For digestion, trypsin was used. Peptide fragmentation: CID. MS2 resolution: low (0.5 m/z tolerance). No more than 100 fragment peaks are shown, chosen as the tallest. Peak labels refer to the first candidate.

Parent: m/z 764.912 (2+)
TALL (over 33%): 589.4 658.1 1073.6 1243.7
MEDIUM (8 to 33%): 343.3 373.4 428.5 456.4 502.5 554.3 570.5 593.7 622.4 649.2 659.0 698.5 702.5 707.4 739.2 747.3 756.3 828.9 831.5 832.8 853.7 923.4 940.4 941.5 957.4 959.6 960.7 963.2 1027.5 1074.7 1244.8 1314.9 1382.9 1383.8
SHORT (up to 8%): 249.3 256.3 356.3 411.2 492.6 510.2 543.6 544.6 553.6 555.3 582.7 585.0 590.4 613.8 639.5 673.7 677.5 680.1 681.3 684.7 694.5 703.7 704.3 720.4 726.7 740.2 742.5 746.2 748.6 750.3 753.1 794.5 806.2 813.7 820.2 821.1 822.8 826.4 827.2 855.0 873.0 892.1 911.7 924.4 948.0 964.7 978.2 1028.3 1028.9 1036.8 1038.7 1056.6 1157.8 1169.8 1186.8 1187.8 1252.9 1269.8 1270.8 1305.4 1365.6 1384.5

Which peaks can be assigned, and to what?
658.1,y12++
1073.6,y9
1243.7,y11
589.4,y5
1074.7,y9 isotope
831.5,y7
622.4,y11++
923.4,b9-NH3
756.3,parent-H2O++
456.4,b5
373.4,y3
1314.9,y12
1244.8,y11 isotope
959.6,y8
702.5,y6
940.4,b9
502.5,y4
698.5,b7 or y13-H2O++
1382.9,b13
707.4,y13++
1027.5,b10
570.5,b6
941.5,b9 isotope
343.3,b4
1269.8,b12
924.4,b9-NH3 isotope
590.4,y5 isotope
1056.6,y9-NH3
1186.8,y10
356.3,y3-NH3
703.7,y6 isotope
681.3,b7-NH3

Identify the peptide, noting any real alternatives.
DVAGLNQELSELLK (confidence 0.99)

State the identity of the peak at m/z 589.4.
m/z 589.4 represents y5, namely the last 5 residues (SELLK), charge 1+.